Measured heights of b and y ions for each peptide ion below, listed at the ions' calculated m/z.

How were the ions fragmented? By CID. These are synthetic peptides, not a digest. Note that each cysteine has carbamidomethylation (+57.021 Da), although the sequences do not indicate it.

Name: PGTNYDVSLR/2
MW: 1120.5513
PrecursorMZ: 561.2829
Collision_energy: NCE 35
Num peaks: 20
175.119 60 y1
256.129 110 b3
288.203 60 y2
370.172 120 b4
375.235 420 y3
376.701 50 y6^2
433.722 30 y7^2
474.303 999 y4
484.246 70 y8^2
512.757 60 y9^2
533.235 200 b5
589.330 919 y5
648.262 480 b6
747.331 80 b7
752.394 619 y6
834.363 20 b8
866.437 380 y7
947.447 80 b9
967.484 350 y8
1024.506 420 y9

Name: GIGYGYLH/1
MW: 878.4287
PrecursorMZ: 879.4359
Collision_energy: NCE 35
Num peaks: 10
269.161 110 y2
391.198 60 b4
432.224 40 y3
448.219 80 b5
489.246 190 y4
611.282 390 b6
652.309 240 y5
709.330 999 y6
724.366 549 b7
822.414 579 y7

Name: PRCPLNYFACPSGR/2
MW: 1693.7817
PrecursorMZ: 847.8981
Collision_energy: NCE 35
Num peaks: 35
254.161 90 b2
319.172 10 y3
397.684 60 y7^2
414.192 120 b3
416.225 220 y4
451.221 10 b7^2
479.216 10 y8^2
511.245 20 b4
524.755 50 b8^2
560.274 60 b9^2
576.256 210 y5
592.779 20 y10^2
624.329 120 b5
640.289 40 b10^2
641.306 100 y11^2
647.293 220 y6
688.816 40 b11^2
721.321 110 y12^2
732.332 30 b12^2
738.372 170 b6
760.842 20 b13^2
794.361 450 y7
799.372 150 y13^2
901.435 140 b7
957.425 370 y8
1048.503 220 b8
1071.468 340 y9
1119.540 320 b9
1184.552 50 y10
1279.571 180 b10
1281.604 999 y11
1376.624 20 b11
1441.635 629 y12
1463.656 10 b12
1520.677 140 b13